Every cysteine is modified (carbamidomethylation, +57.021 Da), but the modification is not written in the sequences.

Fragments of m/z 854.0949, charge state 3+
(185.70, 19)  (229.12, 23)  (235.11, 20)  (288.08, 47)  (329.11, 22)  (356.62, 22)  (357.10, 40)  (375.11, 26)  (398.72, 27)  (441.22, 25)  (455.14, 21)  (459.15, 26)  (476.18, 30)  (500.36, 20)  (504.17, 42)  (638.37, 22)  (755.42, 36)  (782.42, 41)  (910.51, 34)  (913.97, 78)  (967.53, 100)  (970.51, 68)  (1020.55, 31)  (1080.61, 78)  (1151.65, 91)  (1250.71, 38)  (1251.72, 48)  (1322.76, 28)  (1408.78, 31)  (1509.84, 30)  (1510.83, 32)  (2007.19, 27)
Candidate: DGDSFVLDMATSAVALGKVELHER (99%)
Modified residues: none; Precursor error: -0.4 ppm; Matched intensity: 66%; Cleavages seen: 12 of 23; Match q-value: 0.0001; Order taken from the database: D1-D3, F5-V6, D8-A10, S12-A13, K18-L21, H22-R24
Peak annotations: 967.53 (y8) | 1151.65 (y10) | 913.97 (y17(2+)) | 1080.61 (y9) | 970.51 (y18(2+)) | 288.08 (b3) | 504.17 (b5-H2O) | 357.10 (b4-H2O) | 1250.71 (y11) | 755.42 (y14(2+)) | 910.51 (y7) | 1408.78 (y13) | 1509.84 (y14) | 375.11 (b4) | 441.22 (y3) | 229.12 (int. LD) | 235.11 (int. SF)

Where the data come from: The sample comes from Sparus aurata. Sample conditions: material: liver; trial: overcrowding; time: 54 days. Peptides were generated by digestion with trypsin. Data were collected on Q Exactive.